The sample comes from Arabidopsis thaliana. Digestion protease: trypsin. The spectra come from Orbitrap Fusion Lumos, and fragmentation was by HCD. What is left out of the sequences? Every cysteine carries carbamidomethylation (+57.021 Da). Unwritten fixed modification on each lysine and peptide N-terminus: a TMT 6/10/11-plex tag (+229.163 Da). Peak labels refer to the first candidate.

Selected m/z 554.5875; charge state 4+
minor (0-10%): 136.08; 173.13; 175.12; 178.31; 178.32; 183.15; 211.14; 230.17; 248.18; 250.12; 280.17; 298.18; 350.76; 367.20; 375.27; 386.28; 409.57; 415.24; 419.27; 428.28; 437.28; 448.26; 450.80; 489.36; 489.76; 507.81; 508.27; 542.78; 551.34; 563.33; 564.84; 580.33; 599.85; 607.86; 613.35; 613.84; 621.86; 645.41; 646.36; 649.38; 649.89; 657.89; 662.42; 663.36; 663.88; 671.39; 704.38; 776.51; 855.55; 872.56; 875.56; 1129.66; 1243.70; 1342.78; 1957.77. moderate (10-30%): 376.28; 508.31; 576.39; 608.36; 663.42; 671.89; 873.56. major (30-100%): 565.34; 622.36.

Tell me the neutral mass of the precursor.
In daltons, 2214.321, from (m/z − 1.00728) × 4.

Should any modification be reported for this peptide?
No reportable modification.

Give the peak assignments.
622.36 b7²⁺, 565.34 b6²⁺, 663.42 y4, 671.89 b8²⁺, 873.56 y6, 376.28 y1, 508.31 b5²⁺, 576.39 y3, 183.15 int. PL-CO, 776.51 y5, 489.36 y2, 386.28 b3²⁺, 450.80 b4²⁺, 211.14 int. PL, 437.28 y6²⁺, 230.17 intact tag, 298.18 int. PLS, 350.76 b2²⁺, 613.84 b7-NH3²⁺, 855.55 y6-H2O, 645.41 y4-H2O, 613.35 b7-H2O²⁺, 428.28 y6-H2O²⁺, 1129.66 b6, 1342.78 b8, 280.17 int. PLS-H2O, 1243.70 b7

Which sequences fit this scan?
  KLAEDNNVPLSSIK | 99%

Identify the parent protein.
Dihydrolipoyllysine-residue acetyltransferase component 2 of pyruvate dehydrogenase complex, mitochondrial (At3g13930, Q8RWN9), residues 255 to 268; number of other genes with the same peptide: 4.

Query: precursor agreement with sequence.
Since the calculated m/z is 554.5871, the error works out to +0.8 ppm.